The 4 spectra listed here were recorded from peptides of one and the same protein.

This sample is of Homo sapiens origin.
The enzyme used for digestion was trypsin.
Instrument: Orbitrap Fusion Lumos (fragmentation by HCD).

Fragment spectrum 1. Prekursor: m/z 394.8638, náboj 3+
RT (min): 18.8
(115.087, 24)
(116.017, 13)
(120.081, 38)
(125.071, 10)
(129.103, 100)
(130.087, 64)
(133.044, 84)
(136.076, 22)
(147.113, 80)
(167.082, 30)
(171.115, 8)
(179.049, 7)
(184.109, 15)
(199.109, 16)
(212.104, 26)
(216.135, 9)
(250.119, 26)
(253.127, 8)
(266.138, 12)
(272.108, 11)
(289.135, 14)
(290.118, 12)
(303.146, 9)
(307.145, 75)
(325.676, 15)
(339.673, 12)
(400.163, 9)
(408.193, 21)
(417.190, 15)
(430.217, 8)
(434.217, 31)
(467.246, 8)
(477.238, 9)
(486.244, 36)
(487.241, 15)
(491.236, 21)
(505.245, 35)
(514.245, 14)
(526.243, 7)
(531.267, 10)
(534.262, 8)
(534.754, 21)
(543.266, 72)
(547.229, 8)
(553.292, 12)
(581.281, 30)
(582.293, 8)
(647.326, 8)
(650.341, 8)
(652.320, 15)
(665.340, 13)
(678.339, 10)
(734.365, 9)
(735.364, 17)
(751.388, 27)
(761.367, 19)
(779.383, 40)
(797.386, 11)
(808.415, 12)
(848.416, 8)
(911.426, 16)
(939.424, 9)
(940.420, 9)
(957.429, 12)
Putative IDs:
#1 PNYRFPTC[Carbamidomethyl]K: near certain, 99%
Peak identities:
(115.087, 24) = ?
(116.017, 13) = ?
(120.081, 38) = immonium F
(125.071, 10) = ?
(129.103, 100) = y1-H2O
(130.087, 64) = y1-NH3
(133.044, 84) = immonium C(cam)
(136.076, 22) = immonium Y
(147.113, 80) = y1
(167.082, 30) = ?
(171.115, 8) = int. PT-CO
(179.049, 7) = ?
(184.109, 15) = a2
(199.109, 16) = int. PT
(212.104, 26) = b2
(216.135, 9) = ?
(250.119, 26) = ?
(253.127, 8) = y4(2+)
(266.138, 12) = b4(2+)
(272.108, 11) = ?
(289.135, 14) = y2-H2O
(290.118, 12) = y2-NH3
(303.146, 9) = ?
(307.145, 75) = y2
(325.676, 15) = ?
(339.673, 12) = b5(2+)
(400.163, 9) = ?
(408.193, 21) = y3
(417.190, 15) = ?
(430.217, 8) = ?
(434.217, 31) = int. NYR
(467.246, 8) = int. YRF
(477.238, 9) = y7-H2O(2+)
(486.244, 36) = y7(2+)
(487.241, 15) = ?
(491.236, 21) = ?
(505.245, 35) = y4
(514.245, 14) = b4-NH3
(526.243, 7) = ?
(531.267, 10) = b4
(534.262, 8) = y8-H2O(2+)
(534.754, 21) = y8-NH3(2+)
(543.266, 72) = y8(2+)
(547.229, 8) = ?
(553.292, 12) = ?
(581.281, 30) = ?
(582.293, 8) = ?
(647.326, 8) = ?
(650.341, 8) = a5
(652.320, 15) = y5
(665.340, 13) = ?
(678.339, 10) = b5
(734.365, 9) = ?
(735.364, 17) = ?
(751.388, 27) = ?
(761.367, 19) = ?
(779.383, 40) = ?
(797.386, 11) = ?
(808.415, 12) = y6
(848.416, 8) = ?
(911.426, 16) = ?
(939.424, 9) = ?
(940.420, 9) = ?
(957.429, 12) = ?

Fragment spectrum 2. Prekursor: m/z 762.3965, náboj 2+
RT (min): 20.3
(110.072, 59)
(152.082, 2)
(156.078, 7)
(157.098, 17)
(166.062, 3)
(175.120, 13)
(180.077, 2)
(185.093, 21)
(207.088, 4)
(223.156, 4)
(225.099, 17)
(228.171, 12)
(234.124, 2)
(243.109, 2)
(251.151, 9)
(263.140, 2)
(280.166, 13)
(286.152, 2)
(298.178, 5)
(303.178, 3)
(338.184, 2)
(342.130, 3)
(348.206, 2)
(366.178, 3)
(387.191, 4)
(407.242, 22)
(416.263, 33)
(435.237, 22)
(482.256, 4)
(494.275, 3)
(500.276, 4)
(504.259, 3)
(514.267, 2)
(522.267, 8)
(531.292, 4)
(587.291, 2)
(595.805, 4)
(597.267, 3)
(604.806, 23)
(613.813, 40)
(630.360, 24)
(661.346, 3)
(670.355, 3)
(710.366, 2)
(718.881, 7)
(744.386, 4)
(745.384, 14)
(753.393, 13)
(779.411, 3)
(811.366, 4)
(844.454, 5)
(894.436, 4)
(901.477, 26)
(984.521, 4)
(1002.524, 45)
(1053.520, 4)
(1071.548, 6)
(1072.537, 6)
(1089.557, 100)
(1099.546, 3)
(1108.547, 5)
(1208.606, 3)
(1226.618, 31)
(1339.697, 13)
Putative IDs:
#1 SPLHSTGVDVDLQR: near certain, 99%
Peak identities:
(110.072, 59) = immonium H
(152.082, 2) = ?
(156.078, 7) = ?
(157.098, 17) = a2
(166.062, 3) = ?
(175.120, 13) = y1
(180.077, 2) = ?
(185.093, 21) = b2
(207.088, 4) = int. HS-H2O
(223.156, 4) = int. LH-CO
(225.099, 17) = int. HS
(228.171, 12) = ?
(234.124, 2) = ?
(243.109, 2) = ?
(251.151, 9) = int. LH
(263.140, 2) = ?
(280.166, 13) = b3-H2O
(286.152, 2) = y2-NH3
(298.178, 5) = b3
(303.178, 3) = y2
(338.184, 2) = int. LHS
(342.130, 3) = ?
(348.206, 2) = int. PLH
(366.178, 3) = ?
(387.191, 4) = ?
(407.242, 22) = a4
(416.263, 33) = y3
(435.237, 22) = b4
(482.256, 4) = ?
(494.275, 3) = a5
(500.276, 4) = ?
(504.259, 3) = b5-H2O
(514.267, 2) = y4-NH3
(522.267, 8) = b5
(531.292, 4) = y4
(587.291, 2) = ?
(595.805, 4) = ?
(597.267, 3) = ?
(604.806, 23) = y11-H2O(2+)
(613.813, 40) = y11(2+)
(630.360, 24) = y5
(661.346, 3) = y12-H2O(2+)
(670.355, 3) = y12(2+)
(710.366, 2) = y13-NH3(2+)
(718.881, 7) = y13(2+)
(744.386, 4) = ?
(745.384, 14) = y6
(753.393, 13) = precursor-H2O(2+)
(779.411, 3) = b8
(811.366, 4) = ?
(844.454, 5) = y7
(894.436, 4) = b9
(901.477, 26) = y8
(984.521, 4) = y9-H2O
(1002.524, 45) = y9
(1053.520, 4) = ?
(1071.548, 6) = y10-H2O
(1072.537, 6) = y10-NH3
(1089.557, 100) = y10
(1099.546, 3) = ?
(1108.547, 5) = ?
(1208.606, 3) = y11-H2O
(1226.618, 31) = y11
(1339.697, 13) = y12

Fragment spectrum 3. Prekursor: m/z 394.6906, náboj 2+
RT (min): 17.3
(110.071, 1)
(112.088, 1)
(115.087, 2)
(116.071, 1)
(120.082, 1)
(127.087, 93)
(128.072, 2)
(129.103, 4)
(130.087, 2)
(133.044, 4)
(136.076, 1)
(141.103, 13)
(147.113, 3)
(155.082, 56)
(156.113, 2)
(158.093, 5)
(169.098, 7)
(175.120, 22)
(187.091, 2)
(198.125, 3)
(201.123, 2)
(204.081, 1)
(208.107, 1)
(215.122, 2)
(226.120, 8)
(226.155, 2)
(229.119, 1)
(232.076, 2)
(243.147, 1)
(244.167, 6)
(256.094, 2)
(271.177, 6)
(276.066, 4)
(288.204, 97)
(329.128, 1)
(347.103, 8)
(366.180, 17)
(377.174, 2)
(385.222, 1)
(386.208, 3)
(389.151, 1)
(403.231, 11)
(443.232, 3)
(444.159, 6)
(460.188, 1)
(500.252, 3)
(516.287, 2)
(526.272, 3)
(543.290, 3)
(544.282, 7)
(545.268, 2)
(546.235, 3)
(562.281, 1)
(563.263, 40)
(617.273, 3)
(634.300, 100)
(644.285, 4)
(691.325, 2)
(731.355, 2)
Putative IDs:
#1 GPAC[Carbamidomethyl]DLR: near certain, 99%
Peak identities:
(110.071, 1) = ?
(112.088, 1) = immonium R-NH3
(115.087, 2) = ?
(116.071, 1) = ?
(120.082, 1) = ?
(127.087, 93) = a2
(128.072, 2) = ?
(129.103, 4) = ?
(130.087, 2) = ?
(133.044, 4) = immonium C(cam)
(136.076, 1) = ?
(141.103, 13) = int. PA-CO
(147.113, 3) = ?
(155.082, 56) = b2
(156.113, 2) = ?
(158.093, 5) = y1-NH3
(169.098, 7) = int. PA
(175.120, 22) = y1
(187.091, 2) = ?
(198.125, 3) = a3
(201.123, 2) = int. DL-CO
(204.081, 1) = int. AC[Carbamidomethyl]-CO
(208.107, 1) = b3-H2O
(215.122, 2) = ?
(226.120, 8) = b3
(226.155, 2) = ?
(229.119, 1) = int. DL
(232.076, 2) = int. AC[Carbamidomethyl]
(243.147, 1) = ?
(244.167, 6) = ?
(256.094, 2) = ?
(271.177, 6) = y2-NH3
(276.066, 4) = int. C[Carbamidomethyl]D
(288.204, 97) = y2
(329.128, 1) = int. PAC[Carbamidomethyl]
(347.103, 8) = int. AC[Carbamidomethyl]D
(366.180, 17) = y6(2+)
(377.174, 2) = ?
(385.222, 1) = y3-H2O
(386.208, 3) = y3-NH3
(389.151, 1) = int. C[Carbamidomethyl]DL
(403.231, 11) = y3
(443.232, 3) = ?
(444.159, 6) = int. PAC[Carbamidomethyl]D
(460.188, 1) = int. AC[Carbamidomethyl]DL
(500.252, 3) = ?
(516.287, 2) = ?
(526.272, 3) = ?
(543.290, 3) = ?
(544.282, 7) = ?
(545.268, 2) = ?
(546.235, 3) = y4-NH3
(562.281, 1) = ?
(563.263, 40) = y4
(617.273, 3) = y5-NH3
(634.300, 100) = y5
(644.285, 4) = ?
(691.325, 2) = ?
(731.355, 2) = y6

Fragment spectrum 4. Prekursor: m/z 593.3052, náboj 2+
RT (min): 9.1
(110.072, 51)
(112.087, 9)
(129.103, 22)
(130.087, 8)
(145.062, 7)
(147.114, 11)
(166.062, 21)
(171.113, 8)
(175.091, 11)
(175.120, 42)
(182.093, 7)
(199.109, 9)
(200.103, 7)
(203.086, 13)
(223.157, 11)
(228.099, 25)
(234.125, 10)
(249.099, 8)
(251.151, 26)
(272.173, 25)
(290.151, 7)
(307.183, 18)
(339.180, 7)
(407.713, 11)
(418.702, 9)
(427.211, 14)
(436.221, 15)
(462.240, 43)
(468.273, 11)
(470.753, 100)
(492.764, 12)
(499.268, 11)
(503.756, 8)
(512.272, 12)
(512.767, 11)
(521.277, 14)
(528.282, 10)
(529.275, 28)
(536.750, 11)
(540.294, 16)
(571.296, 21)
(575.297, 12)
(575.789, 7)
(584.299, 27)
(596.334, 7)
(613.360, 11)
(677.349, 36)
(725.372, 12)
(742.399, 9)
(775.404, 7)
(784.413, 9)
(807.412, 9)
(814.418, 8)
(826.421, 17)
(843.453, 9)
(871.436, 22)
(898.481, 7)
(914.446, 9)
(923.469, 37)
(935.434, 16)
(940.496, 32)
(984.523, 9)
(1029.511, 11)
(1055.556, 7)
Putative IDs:
#1 GSTPTEQGRPR: near certain, 99%
Peak identities:
(110.072, 51) = ?
(112.087, 9) = immonium R-NH3
(129.103, 22) = ?
(130.087, 8) = ?
(145.062, 7) = b2
(147.114, 11) = ?
(166.062, 21) = ?
(171.113, 8) = int. TP-CO
(175.091, 11) = ?
(175.120, 42) = y1
(182.093, 7) = ?
(199.109, 9) = int. TP
(200.103, 7) = ?
(203.086, 13) = ?
(223.157, 11) = ?
(228.099, 25) = b3-H2O
(234.125, 10) = ?
(249.099, 8) = ?
(251.151, 26) = ?
(272.173, 25) = y2
(290.151, 7) = ?
(307.183, 18) = y5(2+)
(339.180, 7) = ?
(407.713, 11) = ?
(418.702, 9) = ?
(427.211, 14) = ?
(436.221, 15) = ?
(462.240, 43) = y8-NH3(2+)
(468.273, 11) = y4-NH3
(470.753, 100) = y8(2+)
(492.764, 12) = ?
(499.268, 11) = ?
(503.756, 8) = ?
(512.272, 12) = y9-H2O(2+)
(512.767, 11) = y9-NH3(2+)
(521.277, 14) = y9(2+)
(528.282, 10) = ?
(529.275, 28) = ?
(536.750, 11) = ?
(540.294, 16) = ?
(571.296, 21) = ?
(575.297, 12) = ?
(575.789, 7) = ?
(584.299, 27) = precursor-H2O(2+)
(596.334, 7) = y5-NH3
(613.360, 11) = y5
(677.349, 36) = ?
(725.372, 12) = y6-NH3
(742.399, 9) = y6
(775.404, 7) = ?
(784.413, 9) = ?
(807.412, 9) = ?
(814.418, 8) = ?
(826.421, 17) = y7-NH3
(843.453, 9) = y7
(871.436, 22) = ?
(898.481, 7) = ?
(914.446, 9) = b9
(923.469, 37) = y8-NH3
(935.434, 16) = ?
(940.496, 32) = y8
(984.523, 9) = ?
(1029.511, 11) = ?
(1055.556, 7) = ?

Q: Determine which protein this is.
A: Triacylglycerol hydrolase DDHD2 (DDHD2, O94830).

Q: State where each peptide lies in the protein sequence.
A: GSTPTEQGRPR (182-192), GPACDLR (224-230), SPLHSTGVDVDLQR (274-287), PNYRFPTCK (523-531).

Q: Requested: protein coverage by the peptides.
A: 41 of 711 amino acid residues (6%).